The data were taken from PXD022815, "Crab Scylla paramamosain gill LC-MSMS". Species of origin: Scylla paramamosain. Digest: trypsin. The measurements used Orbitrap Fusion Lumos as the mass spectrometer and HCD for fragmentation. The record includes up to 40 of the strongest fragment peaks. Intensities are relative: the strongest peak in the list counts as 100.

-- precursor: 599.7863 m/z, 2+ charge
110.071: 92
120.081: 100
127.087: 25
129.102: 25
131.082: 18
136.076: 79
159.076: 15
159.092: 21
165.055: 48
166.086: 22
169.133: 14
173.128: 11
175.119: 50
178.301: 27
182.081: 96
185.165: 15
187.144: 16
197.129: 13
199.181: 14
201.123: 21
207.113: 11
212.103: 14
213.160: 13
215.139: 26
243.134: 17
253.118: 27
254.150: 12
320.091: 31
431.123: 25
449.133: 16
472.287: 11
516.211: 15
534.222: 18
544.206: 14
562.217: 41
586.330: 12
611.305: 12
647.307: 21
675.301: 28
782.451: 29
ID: IEGDM(+15.99)IIASAY, near certain
Modifications: oxidation on M5 | Elemental formula: C52H83N11O19S | Monoisotopic mass: 1197.5587 Da | Precursor mass error: -0.6 ppm | Species: Scylla paramamosain | Measured neutral mass: 1197.558 Da | Peptide ends: one end was not made by the enzyme
Assigned peaks:
182.081 y1
136.076 immonium Y
562.217 b5
320.091 internal-GDM(+15.99)
675.301 b6
253.118 y2
215.139 a2
647.307 a6
534.222 a5
243.134 b2
449.133 internal-EGDM(+15.99)
544.206 b5-H2O
611.305 b6-CH4SO